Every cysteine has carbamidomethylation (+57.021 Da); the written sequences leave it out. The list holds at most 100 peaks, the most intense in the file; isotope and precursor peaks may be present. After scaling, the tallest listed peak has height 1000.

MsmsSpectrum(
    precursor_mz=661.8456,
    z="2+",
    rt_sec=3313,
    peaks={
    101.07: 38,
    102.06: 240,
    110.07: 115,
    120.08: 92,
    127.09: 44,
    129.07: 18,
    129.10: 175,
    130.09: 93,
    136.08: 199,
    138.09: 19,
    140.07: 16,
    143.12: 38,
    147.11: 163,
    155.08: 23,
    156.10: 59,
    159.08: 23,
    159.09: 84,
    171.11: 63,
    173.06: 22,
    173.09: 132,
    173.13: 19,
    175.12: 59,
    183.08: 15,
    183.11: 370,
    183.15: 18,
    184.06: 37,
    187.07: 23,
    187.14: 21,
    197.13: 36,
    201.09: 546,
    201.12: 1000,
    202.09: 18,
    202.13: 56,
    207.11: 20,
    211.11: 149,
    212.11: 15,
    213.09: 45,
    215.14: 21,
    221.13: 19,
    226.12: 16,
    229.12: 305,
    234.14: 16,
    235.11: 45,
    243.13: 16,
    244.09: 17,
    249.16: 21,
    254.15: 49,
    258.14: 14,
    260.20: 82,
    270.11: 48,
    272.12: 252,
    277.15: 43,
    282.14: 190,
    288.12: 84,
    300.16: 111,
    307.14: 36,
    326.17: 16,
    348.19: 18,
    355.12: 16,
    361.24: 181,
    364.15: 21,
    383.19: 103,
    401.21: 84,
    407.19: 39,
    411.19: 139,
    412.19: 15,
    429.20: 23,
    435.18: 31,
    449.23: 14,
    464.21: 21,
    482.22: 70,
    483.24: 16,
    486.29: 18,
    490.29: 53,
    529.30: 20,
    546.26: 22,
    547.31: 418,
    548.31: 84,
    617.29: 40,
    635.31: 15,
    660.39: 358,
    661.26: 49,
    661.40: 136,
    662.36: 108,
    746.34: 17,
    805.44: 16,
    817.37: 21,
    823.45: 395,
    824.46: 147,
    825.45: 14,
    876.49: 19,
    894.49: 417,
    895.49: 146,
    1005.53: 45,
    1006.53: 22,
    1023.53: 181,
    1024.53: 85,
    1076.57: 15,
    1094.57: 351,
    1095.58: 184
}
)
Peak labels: 147.11 = y1+; 260.20 = y2+; 361.24 = y3+; 490.29 = y4+; 547.31 = y5+; 823.45 = y7+; 894.49 = y8+; 1023.53 = y9+; 1094.57 = y10+; 229.12 = b2+; 300.16 = b3+; 429.20 = b4+; 129.10 = y1-H2O+; 130.09 = y1-NH3+; 529.30 = y5-H2O+; 805.44 = y7-H2O+; 876.49 = y8-H2O+; 1005.53 = y9-H2O+; 1076.57 = y10-H2O+; 211.11 = b2-H2O+; 282.14 = b3-H2O+; 411.19 = b4-H2O+; 482.22 = b5-H2O+; 102.06 = a1+; 201.12 = a2+; 401.21 = a4+; 143.12 = int VA-CO; 159.08 = int GE-CO; 171.11 = int VA; 173.09 = int AE-CO; 183.08 = int AE-H2O; 187.07 = int GE; 187.14 = int TI-CO; 197.13 = int TI-H2O; 201.09 = int AE; 207.11 = int AY-CO; 215.14 = int TI; 235.11 = int AY; 249.16 = int YL-CO; 270.11 = int GET-H2O; 272.12 = int AEA; 277.15 = int YL; 288.12 = int GET; 348.19 = int AYL; 364.15 = int EAY; 136.08 = imm Y; 202.09 = int AE isotope; 202.13 = a2+ isotope; 412.19 = b4-H2O+ isotope; 548.31 = y5+ isotope; 824.46 = y7+ isotope; 895.49 = y8+ isotope; 1006.53 = y9-H2O+ isotope; 1024.53 = y9+ isotope; 1095.58 = y10+ isotope
Candidate: EVAEAYLGETIK
Confidence in the match: confident
Not ruled out: n/a
Modifications: none
Calculated monoisotopic mass: 1321.6765 Da
Precursor mass error: +0.1 ppm
Share of listed intensity explained: 76%
Bond coverage: 9 of 11
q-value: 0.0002
Protein match: Uncharacterized protein (DPMN_156142, A0A9D4FP92)
Residues: 215-226
Measured neutral mass: 1321.677 Da
Residues whose order the peaks leave open: E1-V2, Y6-L7

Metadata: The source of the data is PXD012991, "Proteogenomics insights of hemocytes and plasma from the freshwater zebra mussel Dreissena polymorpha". The specimen is from Dreissena polymorpha. The proteins had been digested by trypsin. What were the spectra measured on? Q Exactive.